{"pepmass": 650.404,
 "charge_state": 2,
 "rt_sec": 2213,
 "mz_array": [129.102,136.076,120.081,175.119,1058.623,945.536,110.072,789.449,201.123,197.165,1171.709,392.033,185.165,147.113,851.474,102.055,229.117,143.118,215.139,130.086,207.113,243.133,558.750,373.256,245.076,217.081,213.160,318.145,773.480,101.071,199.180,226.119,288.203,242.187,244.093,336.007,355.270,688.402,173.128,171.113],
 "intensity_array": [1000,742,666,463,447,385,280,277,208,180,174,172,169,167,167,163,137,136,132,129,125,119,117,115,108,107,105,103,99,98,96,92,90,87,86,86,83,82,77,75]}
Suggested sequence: KLLGVTSLDVVR - 99%
Mods: none
Elemental formula: C58H106N16O17
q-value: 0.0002
Peak identities:
- y1 +R, 175.119
- y3 +VV, 373.256
- y6 +SLD, 688.402
- y7 +T, 789.449
- y9 +GV, 945.536
- y10 +L, 1058.623
- y11 +L, 1171.709
- b2 +KL, 242.187
- b3 +L, 355.270

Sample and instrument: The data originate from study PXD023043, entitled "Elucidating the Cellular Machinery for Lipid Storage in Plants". Organism: Nicotiana benthamiana. The study searches for proteins that interact with lipid droplet biogenesis factors in plants. GFP-tagged Arabidopsis LDIP and SEIPIN1 (with or without co-expressed LEC2) or free GFP were transiently expressed in Nicotiana benthamiana leaves and captured on GFP-Trap beads, and co-purified proteins were identified by mass spectrometry. Sample details: material: leaf GFP affinity capture eluate; extract: GFP-Trap pull-down, in-gel trypsin digest. The proteins were cleaved with trypsin. Mass spectrometer used: Q Exactive.